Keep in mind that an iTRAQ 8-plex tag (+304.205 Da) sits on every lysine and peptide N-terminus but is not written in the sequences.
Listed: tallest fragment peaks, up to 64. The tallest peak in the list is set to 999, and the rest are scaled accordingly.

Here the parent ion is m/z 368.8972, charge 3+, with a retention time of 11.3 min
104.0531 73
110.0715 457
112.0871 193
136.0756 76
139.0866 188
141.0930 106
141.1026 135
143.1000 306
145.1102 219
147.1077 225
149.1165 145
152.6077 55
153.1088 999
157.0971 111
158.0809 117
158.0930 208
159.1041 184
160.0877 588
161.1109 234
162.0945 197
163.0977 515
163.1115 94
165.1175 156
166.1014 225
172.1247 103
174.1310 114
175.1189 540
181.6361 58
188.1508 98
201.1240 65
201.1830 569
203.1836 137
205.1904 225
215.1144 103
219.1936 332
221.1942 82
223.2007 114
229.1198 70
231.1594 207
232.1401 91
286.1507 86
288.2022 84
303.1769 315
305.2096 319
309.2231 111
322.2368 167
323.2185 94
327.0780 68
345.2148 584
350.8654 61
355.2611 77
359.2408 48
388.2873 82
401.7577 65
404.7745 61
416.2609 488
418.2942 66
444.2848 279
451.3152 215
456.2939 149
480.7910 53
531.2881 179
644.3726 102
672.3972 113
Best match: RLDLAGR
Confidence: 70%
Alternatives: RLDIAGR (30%)
These differ only by I and L, which have the same mass.
Peak identities, taking the likeliest candidate: 175.1189: y1, 232.1401: y2, 303.1769: y3, 416.2609: y4, 531.2881: y5, 644.3726: y6, 231.1594: b1²⁺, 345.2148: b3²⁺, 401.7577: b4²⁺, 158.0930: y1-NH3, 215.1144: y2-NH3, 286.1507: y3-NH3, 672.3972: b3-NH3, 112.0871: imm(R-NH3), 305.2096: tag ion

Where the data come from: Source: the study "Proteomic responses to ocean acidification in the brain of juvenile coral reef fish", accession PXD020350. The sample was sourced from Acanthochromis polyacanthus. Sample details: material: whole brain; time: juvenile, 5 weeks old; extract: protein, tryptic peptides, SCX fractionated; mixed channels: control and elevated CO2 (short-term, long-term, inter-generational) for sensitive and tolerant parental phenotypes. The digesting enzyme was trypsin. The data come from Q Exactive HF.